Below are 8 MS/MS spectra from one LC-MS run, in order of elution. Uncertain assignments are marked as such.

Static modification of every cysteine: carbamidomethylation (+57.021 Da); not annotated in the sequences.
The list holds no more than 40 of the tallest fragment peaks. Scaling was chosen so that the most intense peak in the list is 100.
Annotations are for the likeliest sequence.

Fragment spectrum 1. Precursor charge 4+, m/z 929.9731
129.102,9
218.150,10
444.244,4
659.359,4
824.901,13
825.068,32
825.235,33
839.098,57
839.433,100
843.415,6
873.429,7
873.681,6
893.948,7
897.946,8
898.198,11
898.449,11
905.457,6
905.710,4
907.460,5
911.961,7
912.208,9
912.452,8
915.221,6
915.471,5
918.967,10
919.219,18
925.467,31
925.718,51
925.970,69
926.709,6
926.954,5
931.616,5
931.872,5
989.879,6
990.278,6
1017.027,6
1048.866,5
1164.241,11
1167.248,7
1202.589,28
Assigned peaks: y_2 +AK 218.150, y_4 +PE 444.244, y_21^3+ 839.098, y_26^3+ 1048.866, b_10 1202.589, b_14^2+ 843.415, b_15^2+ +K 907.460, b_29^3+ 1167.248, y_1-H2O 129.102, b_15-H2O^2+ 898.449, precursor-H2O^4+ 925.467, precursor-NH3^4+ 925.718, y_21^3+ iso1 839.433, precursor-NH3^4+ iso1 925.970
Candidate: VKTEDEKEKDPEEKKEVTEEEKTKEEKPEAK - tentative, 60%
Measured neutral mass: 3715.863 Da

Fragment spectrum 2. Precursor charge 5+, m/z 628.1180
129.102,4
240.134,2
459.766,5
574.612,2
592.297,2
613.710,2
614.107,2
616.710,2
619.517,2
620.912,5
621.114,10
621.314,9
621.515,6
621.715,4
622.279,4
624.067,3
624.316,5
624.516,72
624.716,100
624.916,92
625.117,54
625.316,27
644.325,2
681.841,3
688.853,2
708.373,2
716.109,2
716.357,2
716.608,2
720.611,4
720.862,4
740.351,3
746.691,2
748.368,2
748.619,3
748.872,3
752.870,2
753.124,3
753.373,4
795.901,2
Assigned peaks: y_7^2+ 459.766, y_11^2+ 681.841, y_13^2+ +EV 795.901, y_14^3+ +M 574.612, b_5 644.325, b_11^2+ 708.373, b_14^3+ +MEV 592.297, b_18^3+ 740.351, y_1-H2O 129.102, b_2-H2O 240.134, precursor-H2O^5+ 624.516, precursor-NH3^5+ 624.716, precursor-NH3^5+ iso1 624.916, precursor-NH3^5+ iso2 625.117, precursor-NH3^5+ iso3 625.316
Candidate: EKEKEKKEEEKMEVDEAEKKEEKEK - good, 90%
Modified residues: none | Share of listed intensity explained: 81% | Bonds covered: 5 of 24 | Measured neutral mass: 3135.554 Da

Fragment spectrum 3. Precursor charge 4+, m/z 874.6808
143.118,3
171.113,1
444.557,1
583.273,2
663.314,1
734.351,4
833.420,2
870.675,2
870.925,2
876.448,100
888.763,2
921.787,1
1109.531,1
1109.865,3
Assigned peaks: y_5 663.314, y_6 +A 734.351, y_7 +V 833.420, b_2 +GL 171.113, a_2 143.118
Candidate: GLSSDLEGEKTTSLKWKSDEVDEQVACQEVK - tentative, 60%
Measured neutral mass: 3494.694 Da

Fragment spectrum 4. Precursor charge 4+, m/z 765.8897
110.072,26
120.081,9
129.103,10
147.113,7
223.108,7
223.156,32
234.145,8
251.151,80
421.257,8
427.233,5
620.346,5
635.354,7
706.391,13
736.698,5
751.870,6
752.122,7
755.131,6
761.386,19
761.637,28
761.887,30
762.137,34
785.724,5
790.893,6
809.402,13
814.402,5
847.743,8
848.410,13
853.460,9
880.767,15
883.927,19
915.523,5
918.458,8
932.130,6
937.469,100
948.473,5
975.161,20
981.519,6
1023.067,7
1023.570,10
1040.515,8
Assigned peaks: y_1 +K 147.113, y_2 +S 234.145, y_5 +LCL 620.346, y_14^2+ 790.893, y_15^2+ +D 848.410, y_16^2+ +A 883.927, y_19^2+ +QGK 1040.515, y_20^3+ +Q 736.698, y_21^3+ +F 785.724, y_22^3+ +A 809.402, y_23^3+ +D 847.743, y_24^3+ +V 880.767, y_25^3+ +I 918.458, y_26^3+ +G 937.469, y_27^3+ +L 975.161, b_2 +HL 251.151, b_4 +GI 421.257, b_6 +VD 635.354, b_7 +A 706.391, b_8 +F 853.460, b_8^2+ 427.233, b_9 +Q 981.519, b_23^3+ 814.402, y_1-H2O 129.103, a_2 223.156, precursor-H2O^4+ 761.386, precursor-NH3^4+ 761.637, H immonium 110.072, F immonium 120.081, precursor-NH3^4+ iso1 761.887, precursor-NH3^4+ iso2 762.137
Candidate: HLGIVDAFQQGKADLSAMSAERDLCLSK - firm, 99%
Modified residues: only the fixed ones | Share of listed intensity explained: 91% | Bonds covered: 15 of 27 | Measured neutral mass: 3059.530 Da

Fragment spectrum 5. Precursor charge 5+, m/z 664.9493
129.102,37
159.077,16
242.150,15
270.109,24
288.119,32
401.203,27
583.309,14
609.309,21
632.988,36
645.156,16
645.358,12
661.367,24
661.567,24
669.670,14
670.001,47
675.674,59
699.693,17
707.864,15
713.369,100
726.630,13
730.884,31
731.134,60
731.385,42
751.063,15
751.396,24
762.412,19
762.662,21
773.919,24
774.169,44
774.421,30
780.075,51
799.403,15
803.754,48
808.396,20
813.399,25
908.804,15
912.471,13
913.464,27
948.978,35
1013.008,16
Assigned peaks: y_13^2+ 799.403, y_15^2+ +DL 913.464, y_15^3+ 609.309, y_16^2+ +A 948.978, y_16^3+ 632.988, y_17^2+ +Q 1013.008, y_17^3+ 675.674, y_18^3+ +L 713.369, y_19^3+ +I 751.063, y_20^3+ +S 780.075, y_21^3+ +A 803.754, y_24^3+ +SEV 908.804, b_2 +AS 159.077, b_3 +E 288.119, b_4 +L 401.203, b_8 813.399, b_9 +V 912.471, b_3-H2O 270.109, internal LQ 242.150, internal PVSEVA 583.309, y_19^3+ iso1 751.396
Candidate: ASELPVSEVASILQADLQNGLNKCEVSHRR - good, 90%
Modified residues: only the fixed ones | Share of listed intensity explained: 55% | Bonds covered: 13 of 29 | Measured neutral mass: 3319.710 Da

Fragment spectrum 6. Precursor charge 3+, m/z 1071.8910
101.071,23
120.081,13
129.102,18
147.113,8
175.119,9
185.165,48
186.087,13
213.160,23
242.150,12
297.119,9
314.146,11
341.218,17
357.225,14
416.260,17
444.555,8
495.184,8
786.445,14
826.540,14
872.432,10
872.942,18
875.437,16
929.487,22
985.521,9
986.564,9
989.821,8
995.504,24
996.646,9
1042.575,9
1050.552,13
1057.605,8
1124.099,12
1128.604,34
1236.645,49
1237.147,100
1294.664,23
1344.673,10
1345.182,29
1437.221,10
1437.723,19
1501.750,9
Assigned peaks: y_1 +R 175.119, y_4 +ALG 416.260, y_8 875.437, y_16^2+ 872.432, y_18^2+ +LL 985.521, y_22^2+ 1236.645, y_24^2+ +TD 1344.673, y_26^2+ +GQ 1437.221, b_2 +VI 213.160, b_3 +Q 341.218, a_2 185.165, internal ALG 242.150, internal QGQ 314.146, Q immonium 101.071, y_16^2+ iso1 872.942, y_22^2+ iso1 1237.147, y_24^2+ iso1 1345.182, y_26^2+ iso1 1437.723
Candidate: VIQGQTDPEYLLLGQRLEGLDTGWN[Deamidated]ALGR - good, 90%
Modified residues: deamidation on N25 | Share of listed intensity explained: 59% | Bonds covered: 9 of 28 | Measured neutral mass: 3212.651 Da

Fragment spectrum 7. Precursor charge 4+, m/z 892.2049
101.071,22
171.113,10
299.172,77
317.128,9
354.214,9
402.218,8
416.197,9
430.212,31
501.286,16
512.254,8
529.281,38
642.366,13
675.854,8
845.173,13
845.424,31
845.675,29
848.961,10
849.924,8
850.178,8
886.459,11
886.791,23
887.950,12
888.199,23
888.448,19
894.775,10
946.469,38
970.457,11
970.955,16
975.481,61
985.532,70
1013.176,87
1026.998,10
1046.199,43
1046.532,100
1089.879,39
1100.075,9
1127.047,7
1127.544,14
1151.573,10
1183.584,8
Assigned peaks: y_9 985.532, y_12^2+ +N[Deamidated]HL 675.854, y_20^2+ 1127.047, y_21^2+ +L 1183.584, y_26^3+ 946.469, y_27^3+ +S 975.481, y_28^3+ +L 1013.176, y_29^3+ +V 1046.199, y_30^3+ +M 1089.879, y_32^3+ +GQ 1151.573, b_2 +LG 171.113, b_3 +Q 299.172, b_4 +M 430.212, b_5 +V 529.281, b_6 +L 642.366, b_5-NH3 512.254, a_4 402.218, a_5 501.286, precursor-NH3^4+ 887.950, internal GQM 317.128, internal GQMV 416.197, Q immonium 101.071, precursor-NH3^4+ iso1 888.199, precursor-NH3^4+ iso2 888.448, y_29^3+ iso1 1046.532, y_20^2+ iso1 1127.544
Candidate: LGQMVLSGVDTVLGKSEEWADN[Deamidated]HLPLTDAELAR - good, 90%
Modified residues: deamidation on N22 | Share of listed intensity explained: 80% | Bonds covered: 11 of 32 | Measured neutral mass: 3564.790 Da

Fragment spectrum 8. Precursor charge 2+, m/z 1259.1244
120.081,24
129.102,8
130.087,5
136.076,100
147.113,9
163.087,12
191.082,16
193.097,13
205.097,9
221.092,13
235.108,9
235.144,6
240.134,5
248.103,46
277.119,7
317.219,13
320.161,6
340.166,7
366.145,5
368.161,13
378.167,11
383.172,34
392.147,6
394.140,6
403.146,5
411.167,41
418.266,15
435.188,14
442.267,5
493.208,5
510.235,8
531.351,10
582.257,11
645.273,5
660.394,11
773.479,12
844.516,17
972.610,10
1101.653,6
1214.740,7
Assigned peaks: y_1 +K 147.113, y_3 +GL 317.219, y_4 +T 418.266, y_5 +L 531.351, y_6 +E 660.394, y_7 +L 773.479, y_8 +A 844.516, y_9 +K 972.610, y_10 +E 1101.653, y_11 +L 1214.740, b_1 +[Carbamyl]-F 191.082, b_2 +G 248.103, b_3 +Y 411.167, b_4 +V 510.235, y_1-H2O 129.102, y_1-NH3 130.087, a_1 163.087, a_3 383.172, internal GY-CO 193.097, internal GY 221.092, internal FE 277.119, internal GYV 320.161, internal YVD 378.167, internal DFE 392.147, internal SAED 403.146, internal GYVD 435.188, internal LEKA 442.267, F immonium 120.081, Y immonium 136.076
Candidate: [Carbamyl]-FGYVDFESAEDLEKALELTGLK - firm, 99%
Modified residues: carbamylation on the N-terminus | Share of listed intensity explained: 86% | Bonds covered: 14 of 21 | Measured neutral mass: 2516.234 Da

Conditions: Sample species: Homo sapiens. The sample: clinical group: histologically normal; time: fetal; material: ovary; extract: basic reversed-phase peptide fractionation; method: basic reversed-phase fractionation, LTQ Orbitrap Velos; fraction: 13. Digestion enzyme: trypsin. Note that fragmentation was by HCD.